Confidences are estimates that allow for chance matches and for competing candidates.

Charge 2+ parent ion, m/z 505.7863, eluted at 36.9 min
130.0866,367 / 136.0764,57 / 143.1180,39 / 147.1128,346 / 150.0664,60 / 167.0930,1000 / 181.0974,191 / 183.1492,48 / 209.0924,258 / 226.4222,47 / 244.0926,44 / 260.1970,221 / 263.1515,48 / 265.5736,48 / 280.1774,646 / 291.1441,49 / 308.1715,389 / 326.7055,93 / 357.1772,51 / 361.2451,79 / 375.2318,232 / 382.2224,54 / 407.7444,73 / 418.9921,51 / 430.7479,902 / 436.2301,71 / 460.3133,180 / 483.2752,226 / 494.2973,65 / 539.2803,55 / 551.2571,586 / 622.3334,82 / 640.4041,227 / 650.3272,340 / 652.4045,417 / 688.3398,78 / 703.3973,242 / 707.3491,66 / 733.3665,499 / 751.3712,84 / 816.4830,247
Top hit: [Carbamidomethyl]-HLQDVTLK - 0.55 or H[Carbamidomethyl]LQDVTLK - 0.35
Positional isomers that this scan does not fully resolve.
Source protein: Titin (Ttn, A2ASS6); Measured neutral mass: 1009.558 Da
Fragment annotation (first sequence):
| m/z | ion |
|---|---|
| 130.09 | y1-17 |
| 147.11 | y1 |
| 167.09 | a1 |
| 244.09 | QD internal |
| 260.20 | y2 |
| 280.18 | a2 |
| 308.17 | b2 |
| 357.18 | LQD internal |
| 361.25 | y3 |
| 436.23 | b3 |
| 460.31 | y4 |
| 551.26 | b4 |
| 622.33 | a5 |
| 650.33 | b5 |
| 703.40 | y6 |
| 733.37 | b6-18 |
| 751.37 | b6 |
| 816.48 | y7 |

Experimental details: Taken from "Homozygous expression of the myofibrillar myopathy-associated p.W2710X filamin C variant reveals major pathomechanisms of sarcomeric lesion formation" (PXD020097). organism=Mus musculus. Sample details: material: soleus muscle fiber sarcoplasm, laser-microdissected; extract: tryptic digest. The proteins were cleaved with trypsin. Instrument of acquisition: Q Exactive.